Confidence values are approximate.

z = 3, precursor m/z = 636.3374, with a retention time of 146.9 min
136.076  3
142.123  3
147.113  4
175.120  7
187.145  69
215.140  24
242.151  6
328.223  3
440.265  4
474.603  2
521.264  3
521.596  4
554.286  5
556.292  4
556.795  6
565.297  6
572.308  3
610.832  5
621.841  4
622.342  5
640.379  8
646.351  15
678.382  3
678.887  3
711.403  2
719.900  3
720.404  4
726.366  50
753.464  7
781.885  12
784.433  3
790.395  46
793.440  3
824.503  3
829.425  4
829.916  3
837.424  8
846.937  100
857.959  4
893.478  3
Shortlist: {"TILQC[+57.0215]ALNRPAFFAER": "99%"}
Modifications: carbamidomethylation on C5
Formula: C85H135N25O23S
Calculated mass: 1905.9883 Da
Matched intensity: 77%
Cleavages seen: 8 of 15
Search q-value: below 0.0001
Observed mass: 1905.990 Da
Order not shown by the fragments: T1-I2, N8-R9, P10-E15
Assigned peaks: 175.120 (y(1)), 837.424 (y(7)), 554.286 (y(9)(2+)), 610.832 (y(10)(2+)), 646.351 (y(11)(2+)), 726.366 (y(12)(2+)), 790.395 (y(13)(2+)), 846.937 (y(14)(2+)), 215.140 (b(2)), 328.223 (b(3)), 781.885 (y(13)-NH3(2+)), 187.145 (a(2)), 242.151 (internal-LQ)

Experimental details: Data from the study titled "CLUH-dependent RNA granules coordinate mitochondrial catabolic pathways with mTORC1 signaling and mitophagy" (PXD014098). The origin of the sample is Mus musculus. Experimental condition: material: primary hepatocytes; genotype: liver-specific Cluh knockout. Proteins were digested with trypsin. Mass spectrometer Q Exactive, fragmentation HCD.